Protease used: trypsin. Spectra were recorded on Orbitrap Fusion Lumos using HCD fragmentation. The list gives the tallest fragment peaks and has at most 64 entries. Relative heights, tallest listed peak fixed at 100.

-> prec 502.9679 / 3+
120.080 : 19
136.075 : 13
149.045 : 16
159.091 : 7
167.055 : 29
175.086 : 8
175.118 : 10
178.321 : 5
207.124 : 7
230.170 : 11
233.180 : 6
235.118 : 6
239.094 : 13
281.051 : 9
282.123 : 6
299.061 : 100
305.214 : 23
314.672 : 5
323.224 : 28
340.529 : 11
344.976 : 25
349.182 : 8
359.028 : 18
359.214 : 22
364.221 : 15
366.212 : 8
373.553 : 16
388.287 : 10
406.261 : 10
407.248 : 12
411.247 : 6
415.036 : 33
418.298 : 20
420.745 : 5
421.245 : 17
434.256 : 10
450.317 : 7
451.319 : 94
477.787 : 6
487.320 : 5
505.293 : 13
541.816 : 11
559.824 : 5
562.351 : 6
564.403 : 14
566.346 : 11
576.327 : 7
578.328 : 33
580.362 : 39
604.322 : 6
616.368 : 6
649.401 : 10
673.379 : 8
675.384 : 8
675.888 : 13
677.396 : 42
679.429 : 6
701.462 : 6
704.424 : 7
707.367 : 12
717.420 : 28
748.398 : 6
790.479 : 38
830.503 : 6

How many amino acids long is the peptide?
Its length is 7 residues.

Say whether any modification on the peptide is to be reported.
Yes. On the peptide: a TMTpro tag on the N-terminus, carbamidomethylation on C2 and a TMTpro tag on K7.

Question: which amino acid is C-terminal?
Lysine (K)

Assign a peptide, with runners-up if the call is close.
[TMTpro]-LC[Carbamidomethyl]VLHEK[TMTpro]
How sure: very high
Not ruled out: none found

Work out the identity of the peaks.
tag ion = 305.21; y3^2 = 359.21; b1 = 418.30; y1 = 451.32; y2-H2O = 562.35; b2 = 578.33; y2 = 580.36; a3 = 649.40; b3 = 677.40; y3 = 717.42; b4 = 790.48; y4 = 830.50

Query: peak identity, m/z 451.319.
The ion observed at m/z 451.319 is y1. It represents the last residue (K), charge 1+.

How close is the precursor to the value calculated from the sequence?
The computed m/z is 502.9701; the error is therefore -4.4 ppm.

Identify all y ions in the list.
y1, y2, y3 and y4.